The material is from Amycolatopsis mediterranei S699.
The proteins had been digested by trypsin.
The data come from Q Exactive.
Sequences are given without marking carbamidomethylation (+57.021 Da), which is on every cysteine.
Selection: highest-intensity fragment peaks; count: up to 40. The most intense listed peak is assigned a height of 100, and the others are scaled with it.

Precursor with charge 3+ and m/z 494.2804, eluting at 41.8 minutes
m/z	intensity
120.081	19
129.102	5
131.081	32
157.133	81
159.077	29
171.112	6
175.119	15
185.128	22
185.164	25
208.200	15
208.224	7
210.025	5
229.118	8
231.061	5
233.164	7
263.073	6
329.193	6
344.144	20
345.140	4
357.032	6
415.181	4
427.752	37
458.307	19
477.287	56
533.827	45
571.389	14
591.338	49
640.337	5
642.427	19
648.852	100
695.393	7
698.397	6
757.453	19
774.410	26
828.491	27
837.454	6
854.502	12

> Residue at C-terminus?
It is arginine (R).

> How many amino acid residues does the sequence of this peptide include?
Residue count: 15.

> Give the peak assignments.
648.852 -> y13++ | 157.133 -> a2+ | 477.287 -> y10++ | 591.338 -> y12++ | 533.827 -> y11++ | 427.752 -> y9++ | 185.128 -> b2+ | 344.144 -> int. LDD | 175.119 -> y1+ | 854.502 -> y9+ | 229.118 -> int. LD | 695.393 -> y7-NH3+ | 171.112 -> int. VA | 329.193 -> y3+ | 231.061 -> int. DD | 640.337 -> y13-NH3++ | 415.181 -> b4+

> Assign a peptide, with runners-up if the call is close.
- ALDDLVAAGGLRPGR	99%
Likely co-fragmented peptide: SAADALAVLR, 2+, precursor 493.79. Ions: 159.077 -> b2+ | 345.140 -> b4+ | 458.307 -> y4+ | 571.389 -> y5+ | 642.427 -> y6+ | 757.453 -> y7+ | 828.491 -> y8+